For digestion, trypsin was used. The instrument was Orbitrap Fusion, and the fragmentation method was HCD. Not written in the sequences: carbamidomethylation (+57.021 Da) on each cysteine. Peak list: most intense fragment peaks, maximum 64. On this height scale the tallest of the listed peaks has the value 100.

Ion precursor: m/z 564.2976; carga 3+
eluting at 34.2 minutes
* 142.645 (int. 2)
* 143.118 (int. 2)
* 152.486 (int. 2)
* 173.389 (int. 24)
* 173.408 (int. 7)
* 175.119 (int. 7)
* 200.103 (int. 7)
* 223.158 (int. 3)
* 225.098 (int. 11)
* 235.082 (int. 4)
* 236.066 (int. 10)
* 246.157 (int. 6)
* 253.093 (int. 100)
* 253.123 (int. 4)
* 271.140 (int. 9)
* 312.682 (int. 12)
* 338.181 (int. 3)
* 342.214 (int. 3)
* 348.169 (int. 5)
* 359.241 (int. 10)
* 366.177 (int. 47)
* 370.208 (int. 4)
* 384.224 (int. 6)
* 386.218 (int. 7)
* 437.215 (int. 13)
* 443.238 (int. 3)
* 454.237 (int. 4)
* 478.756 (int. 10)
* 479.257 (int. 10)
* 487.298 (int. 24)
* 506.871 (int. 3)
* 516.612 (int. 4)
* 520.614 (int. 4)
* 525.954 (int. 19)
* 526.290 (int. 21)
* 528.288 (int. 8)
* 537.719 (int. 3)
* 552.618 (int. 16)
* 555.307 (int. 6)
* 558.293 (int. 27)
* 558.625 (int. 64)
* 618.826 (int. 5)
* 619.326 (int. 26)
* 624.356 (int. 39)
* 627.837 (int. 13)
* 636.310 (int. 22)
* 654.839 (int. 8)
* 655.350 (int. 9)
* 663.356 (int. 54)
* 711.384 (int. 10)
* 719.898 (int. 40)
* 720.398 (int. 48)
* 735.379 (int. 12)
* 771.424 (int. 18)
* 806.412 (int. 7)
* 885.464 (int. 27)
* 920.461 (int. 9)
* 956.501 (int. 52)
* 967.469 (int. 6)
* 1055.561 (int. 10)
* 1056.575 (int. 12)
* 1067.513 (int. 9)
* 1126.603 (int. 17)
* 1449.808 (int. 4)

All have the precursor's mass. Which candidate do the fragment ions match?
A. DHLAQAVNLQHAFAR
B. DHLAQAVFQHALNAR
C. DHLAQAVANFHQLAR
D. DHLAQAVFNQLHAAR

C

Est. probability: 0.99
Marked peaks: 175.119 (y1), 200.103 (int AQ), 225.098 (a2), 235.082 (b2-H2O), 246.157 (y2), 253.093 (b2), 271.140 (int AQA), 312.682 (y5++), 338.181 (a3), 342.214 (y3-NH3), 348.169 (b3-H2O), 359.241 (y3), 366.177 (b3), 370.208 (int AQAV), 384.224 (int LAQA), 386.218 (y6++), 437.215 (b4), 443.238 (y7++), 478.756 (y8++), 479.257 (y8++ isotope), 487.298 (y4), 525.954 (y14+++), 526.290 (y14+++ isotope), 528.288 (y9++), 558.293 (parent-H2O+++), 558.625 (parent-NH3+++), 619.326 (y11-NH3++), 624.356 (y5), 627.837 (y11++), 636.310 (b6), 654.839 (y12-NH3++), 663.356 (y12++), 711.384 (y13-NH3++), 719.898 (y13++), 720.398 (y13++ isotope), 735.379 (b7), 771.424 (y6), 806.412 (b8), 885.464 (y7), 920.461 (b9), 956.501 (y8), 1055.561 (y9), 1067.513 (b10), 1126.603 (y10)